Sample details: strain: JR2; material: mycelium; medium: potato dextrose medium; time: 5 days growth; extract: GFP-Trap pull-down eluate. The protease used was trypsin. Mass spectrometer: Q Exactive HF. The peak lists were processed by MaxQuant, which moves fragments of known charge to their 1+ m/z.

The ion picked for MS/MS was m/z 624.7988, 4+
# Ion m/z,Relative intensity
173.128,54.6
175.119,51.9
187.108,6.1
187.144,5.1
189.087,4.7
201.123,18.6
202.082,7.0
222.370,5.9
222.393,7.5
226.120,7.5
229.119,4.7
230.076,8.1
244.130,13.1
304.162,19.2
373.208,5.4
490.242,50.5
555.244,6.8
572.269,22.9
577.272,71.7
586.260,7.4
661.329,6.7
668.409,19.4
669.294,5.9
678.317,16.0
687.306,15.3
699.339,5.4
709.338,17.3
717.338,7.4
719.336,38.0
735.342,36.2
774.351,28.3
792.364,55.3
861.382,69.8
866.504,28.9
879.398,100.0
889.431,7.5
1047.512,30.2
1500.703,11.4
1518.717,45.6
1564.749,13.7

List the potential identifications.
KDAEQFLANREDTVSGGTSWER
Conf.: 0.99

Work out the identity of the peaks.
mz,ion
173.128,internal TV-CO
175.119,y_1
187.108,internal VS
189.087,internal TS
201.123,internal TV
202.082,internal SGG
226.120,b_2-H2O
244.130,b_2
304.162,y_2
490.242,y_3
555.244,b_5-NH3
572.269,b_5
577.272,y_4
678.317,y_5
709.338,b_12^2+
717.338,y_6-H2O
719.336,b_6
735.342,y_6
774.351,y_7-H2O
792.364,y_7
861.382,y_8-H2O
879.398,y_8
889.431,y_16^2+
1500.703,b_13-H2O
1518.717,b_13

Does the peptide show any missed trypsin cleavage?
The enzyme failed to cut after K1 and R10, giving a count of 2.

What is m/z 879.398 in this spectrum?
The signal at m/z 879.398 is annotated y_8: the last 8 residues (SGGTSWER), charge 1+.

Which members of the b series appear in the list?
b2, b5, b6, b12 and b13.

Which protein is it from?
Clathrin light chain (BJF96_g9597, A0AA45AHH2), residues 176 to 197; number of other genes with the same peptide: 1.